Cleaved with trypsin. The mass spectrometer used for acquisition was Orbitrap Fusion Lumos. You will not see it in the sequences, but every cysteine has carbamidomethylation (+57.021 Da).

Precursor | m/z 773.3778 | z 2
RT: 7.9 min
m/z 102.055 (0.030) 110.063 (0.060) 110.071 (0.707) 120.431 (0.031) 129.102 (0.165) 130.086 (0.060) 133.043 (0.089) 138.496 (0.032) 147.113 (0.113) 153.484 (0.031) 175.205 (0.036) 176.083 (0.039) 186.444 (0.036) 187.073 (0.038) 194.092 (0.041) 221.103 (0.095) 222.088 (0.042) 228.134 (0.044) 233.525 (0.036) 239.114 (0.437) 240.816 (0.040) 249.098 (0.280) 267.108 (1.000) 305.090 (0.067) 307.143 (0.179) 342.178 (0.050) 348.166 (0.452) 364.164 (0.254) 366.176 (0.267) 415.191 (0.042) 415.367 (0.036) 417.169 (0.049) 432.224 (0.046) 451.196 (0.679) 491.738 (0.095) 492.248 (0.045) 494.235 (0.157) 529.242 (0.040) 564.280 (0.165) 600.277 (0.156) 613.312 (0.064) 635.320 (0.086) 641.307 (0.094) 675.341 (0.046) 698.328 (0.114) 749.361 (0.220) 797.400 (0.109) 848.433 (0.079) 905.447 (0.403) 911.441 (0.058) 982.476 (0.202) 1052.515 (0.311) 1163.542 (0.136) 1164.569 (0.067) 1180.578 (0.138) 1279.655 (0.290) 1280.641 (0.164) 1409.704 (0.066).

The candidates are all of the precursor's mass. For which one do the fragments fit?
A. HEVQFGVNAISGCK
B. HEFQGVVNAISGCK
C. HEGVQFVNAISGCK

Answer: A
Counting the matched b and y ions gives 21 for A, 15 for B and 15 for C.

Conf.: secure, 99%
Fragment annotation: 267.108 is b2; 110.071 is immonium H; 451.196 is y4; 348.166 is b3-H2O; 239.114 is a2; 905.447 is y9; 1052.515 is y10; 1279.655 is y12; 249.098 is b2-H2O; 366.176 is b3; 364.164 is y3; 749.361 is y7; 982.476 is b9; 307.143 is y2; 564.280 is y5; 129.102 is y1-H2O; 494.235 is b4; 1180.578 is y11; 1163.542 is y11-NH3; 698.328 is b6; 147.113 is y1; 797.400 is b7; 491.738 is b9^2; 641.307 is b5; 133.043 is immonium C(cam); 635.320 is y6; 848.433 is y8; 305.090 is int(SGC); 1164.569 is b11-H2O; 613.312 is a5; 130.086 is y1-NH3; 911.441 is b8; 342.178 is int(GVNA); 432.224 is int(VQFG); 228.134 is int(VQ); 102.055 is immonium E